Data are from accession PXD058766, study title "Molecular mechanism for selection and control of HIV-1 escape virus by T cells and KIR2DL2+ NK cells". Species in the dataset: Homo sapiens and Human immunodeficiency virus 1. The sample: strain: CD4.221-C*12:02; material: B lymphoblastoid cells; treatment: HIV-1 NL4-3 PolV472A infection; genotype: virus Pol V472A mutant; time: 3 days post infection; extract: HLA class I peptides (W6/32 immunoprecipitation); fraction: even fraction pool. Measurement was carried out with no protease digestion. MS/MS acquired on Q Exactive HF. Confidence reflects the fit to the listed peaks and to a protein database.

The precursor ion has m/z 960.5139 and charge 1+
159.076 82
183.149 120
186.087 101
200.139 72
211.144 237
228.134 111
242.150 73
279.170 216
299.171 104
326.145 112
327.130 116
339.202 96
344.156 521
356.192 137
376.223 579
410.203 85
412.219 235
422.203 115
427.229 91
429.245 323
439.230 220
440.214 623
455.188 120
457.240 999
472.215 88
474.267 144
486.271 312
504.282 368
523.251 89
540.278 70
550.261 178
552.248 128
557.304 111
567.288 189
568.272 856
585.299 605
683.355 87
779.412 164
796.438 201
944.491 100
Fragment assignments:
- 159.076: b(2)
- 183.149: internal PI-CO
- 186.087: internal AN
- 200.139: internal NI-CO
- 211.144: internal PI
- 228.134: internal NI
- 242.150: internal IQ
- 279.170: y(2)
- 299.171: internal ANI
- 326.145: b(4)-H2O
- 327.130: b(4)-NH3
- 339.202: internal IQP
- 344.156: b(4)
- 356.192: internal NIQ
- 376.223: y(3)
- 427.229: internal ANIQ
- 429.245: a(5)
- 439.230: b(5)-H2O
- 440.214: b(5)-NH3
- 457.240: b(5)
- 486.271: y(4)-H2O
- 504.282: y(4)
- 557.304: a(6)
- 567.288: b(6)-H2O
- 568.272: b(6)-NH3
- 585.299: b(6)
Candidate sequences: {"SAANIQPIF": "99%"}
Mods: none
Elemental formula: C44H69N11O13
Mass error: -1.0 ppm
Protein match: Integrin beta-7 (ITGB7, P26010)
Position in protein: 338-346
Order taken from the database: S1-A2, A3-N4, I8-F9